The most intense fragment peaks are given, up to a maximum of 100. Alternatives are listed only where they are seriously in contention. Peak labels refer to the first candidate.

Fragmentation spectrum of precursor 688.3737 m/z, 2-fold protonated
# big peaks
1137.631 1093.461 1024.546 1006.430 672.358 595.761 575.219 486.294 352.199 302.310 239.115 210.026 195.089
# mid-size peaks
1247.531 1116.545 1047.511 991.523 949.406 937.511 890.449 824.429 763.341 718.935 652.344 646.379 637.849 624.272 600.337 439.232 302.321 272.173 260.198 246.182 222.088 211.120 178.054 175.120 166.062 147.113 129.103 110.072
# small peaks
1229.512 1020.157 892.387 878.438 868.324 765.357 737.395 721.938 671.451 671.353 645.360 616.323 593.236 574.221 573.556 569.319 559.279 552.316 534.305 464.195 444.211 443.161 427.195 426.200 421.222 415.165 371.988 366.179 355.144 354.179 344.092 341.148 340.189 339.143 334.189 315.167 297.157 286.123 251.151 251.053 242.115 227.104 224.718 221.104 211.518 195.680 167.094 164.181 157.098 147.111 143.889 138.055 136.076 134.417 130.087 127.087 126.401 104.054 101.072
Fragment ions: y1 +K (147.11) | y2 +L (260.20) | y4 +PE (486.29) | y5 +N (600.34) | y6 +H (737.40) | y7 +S (824.43) | y8 +L (937.51) | y9 +S (1024.55) | y10 +L (1137.63) | y10²⁺ (569.32) | y11²⁺ +H (637.85) | b2 +TH (239.12) | b3 +L (352.20) | b4 +S (439.23) | b5 +L (552.32) | b8 +SHN (890.45) | b10 +PE (1116.55) | y1-H2O (129.10) | y1-NH3 (130.09) | b2-H2O (221.10) | b3-H2O (334.19) | b4-H2O (421.22) | b5-H2O (534.31) | a2 (211.12) | int. PE (227.10) | int. HL (251.15) | int. SHN (339.14) | int. PEL (340.19) | int. NPE (341.15) | immonium H (110.07)
Assignment: THLSLSHNPELK
Probability: 99%
Mods: none
Chemical formula: C60H98N18O19
Monoisotopic mass: 1374.7256 Da
Bonds covered: 10 of 11
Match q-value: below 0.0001
From protein: C-1-tetrahydrofolate synthase, cytoplasmic (MTHFD1, A4FUD0)
Protein's organism: Bos taurus
Observed mass: 1374.733 Da
Stretches of unproven order: P9-E10

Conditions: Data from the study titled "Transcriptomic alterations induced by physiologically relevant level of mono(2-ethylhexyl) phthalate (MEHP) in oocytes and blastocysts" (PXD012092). Organism(s): Bos taurus. The sample: material: in vitro matured oocytes (pool of 200). Peptides were produced with trypsin as the protease. Instrument used: Q Exactive.